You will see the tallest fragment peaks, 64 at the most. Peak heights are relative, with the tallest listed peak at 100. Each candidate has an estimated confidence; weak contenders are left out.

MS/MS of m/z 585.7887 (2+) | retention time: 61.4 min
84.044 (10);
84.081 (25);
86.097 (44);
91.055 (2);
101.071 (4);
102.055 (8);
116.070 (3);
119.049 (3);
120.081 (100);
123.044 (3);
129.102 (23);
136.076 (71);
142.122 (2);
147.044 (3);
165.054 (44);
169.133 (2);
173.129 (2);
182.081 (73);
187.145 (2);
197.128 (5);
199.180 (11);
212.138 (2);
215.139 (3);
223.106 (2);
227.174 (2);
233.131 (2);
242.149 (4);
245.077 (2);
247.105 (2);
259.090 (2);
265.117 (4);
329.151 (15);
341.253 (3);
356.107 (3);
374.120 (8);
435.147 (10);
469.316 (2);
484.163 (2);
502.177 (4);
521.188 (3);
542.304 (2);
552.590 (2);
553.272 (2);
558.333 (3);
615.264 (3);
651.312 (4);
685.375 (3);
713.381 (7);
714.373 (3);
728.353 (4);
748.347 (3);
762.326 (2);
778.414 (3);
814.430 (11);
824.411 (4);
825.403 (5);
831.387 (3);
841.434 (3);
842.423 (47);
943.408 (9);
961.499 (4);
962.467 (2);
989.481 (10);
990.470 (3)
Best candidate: KVIQDEEFY
Reliability: 99%
Alternative assignments: none close
Matched intensity: 73%; Bonds covered: 6 of 8; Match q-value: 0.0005; From protein: Kelch-like protein 11 (KLHL11, Q9NVR0); Residues: 234-242; Residues the ladder does not order: K1-V2, D5-E6
Assigned peaks: 182.081 = y(1); 329.151 = y(2); 943.408 = y(7); 341.253 = b(3); 469.316 = b(4); 713.381 = b(6); 842.423 = b(7); 989.481 = b(8); 824.411 = b(7)-18; 825.403 = b(7)-17; 814.430 = a(7); 961.499 = a(8); 242.149 = internal-IQ; 245.077 = internal-DE; 259.090 = internal-EE; 356.107 = internal-DEE-18; 374.120 = internal-DEE; 502.177 = internal-QDEE; 521.188 = internal-DEEF; 84.044 = immonium E-18; 84.081 = immonium K-17; 86.097 = immonium L/I; 101.071 = immonium Q; 102.055 = immonium E; 120.081 = immonium F; 136.076 = immonium Y

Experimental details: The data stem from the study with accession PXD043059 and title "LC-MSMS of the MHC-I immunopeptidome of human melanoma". The origin of the sample is Homo sapiens. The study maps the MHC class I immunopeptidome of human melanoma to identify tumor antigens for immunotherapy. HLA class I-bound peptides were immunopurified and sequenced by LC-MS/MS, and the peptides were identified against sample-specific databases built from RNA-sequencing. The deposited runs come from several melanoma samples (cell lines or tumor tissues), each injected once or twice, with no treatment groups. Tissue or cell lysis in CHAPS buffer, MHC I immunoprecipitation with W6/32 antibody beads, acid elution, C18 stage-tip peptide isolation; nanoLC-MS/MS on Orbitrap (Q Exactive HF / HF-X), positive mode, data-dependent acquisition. Conditions of this sample: extract: MHC class I immunoprecipitated peptides. Undigested sample; no protease applied.